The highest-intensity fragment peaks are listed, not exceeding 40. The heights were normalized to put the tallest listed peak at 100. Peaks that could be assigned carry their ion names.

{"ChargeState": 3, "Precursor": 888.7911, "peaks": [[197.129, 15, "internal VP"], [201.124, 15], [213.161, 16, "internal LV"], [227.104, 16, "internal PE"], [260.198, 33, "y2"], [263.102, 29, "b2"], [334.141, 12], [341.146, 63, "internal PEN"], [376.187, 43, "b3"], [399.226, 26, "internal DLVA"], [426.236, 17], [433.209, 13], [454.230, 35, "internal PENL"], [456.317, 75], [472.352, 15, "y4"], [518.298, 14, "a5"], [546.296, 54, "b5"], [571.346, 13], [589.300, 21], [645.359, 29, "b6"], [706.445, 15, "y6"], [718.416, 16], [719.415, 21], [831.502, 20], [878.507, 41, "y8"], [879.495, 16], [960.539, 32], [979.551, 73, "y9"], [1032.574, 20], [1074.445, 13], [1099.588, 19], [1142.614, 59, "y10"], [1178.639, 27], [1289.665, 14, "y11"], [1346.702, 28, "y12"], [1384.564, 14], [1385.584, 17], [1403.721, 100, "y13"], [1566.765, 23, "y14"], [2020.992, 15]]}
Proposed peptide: FDLVAVPENLYGGFYTGDAYLVLK
Conf.: confident, 99%
Mods: none
Error: -0.3 ppm
Explained intensity: 65%
Bonds covered: 14 of 23
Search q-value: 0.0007
From protein: Gelsolin (gsna, A0A8M9P366)
Residues: 24-47
Organism: Danio rerio
Neutral mass: 2663.351 Da
Order not fixed by the main ion series: F1-D2, V4-A5, P7-L10, G17-D18, A19-Y20, L21-V22, L23-K24

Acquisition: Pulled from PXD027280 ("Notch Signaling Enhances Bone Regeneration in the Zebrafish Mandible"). The origin of the sample is Danio rerio. Conditions of this sample: material: regenerating mandible tissue. Proteins were subjected to digestion with trypsin. Instrument for these spectra: Q Exactive HF. These are deconvoluted peaks, so an ion of higher charge, the precursor included, can appear at its 1+ m/z.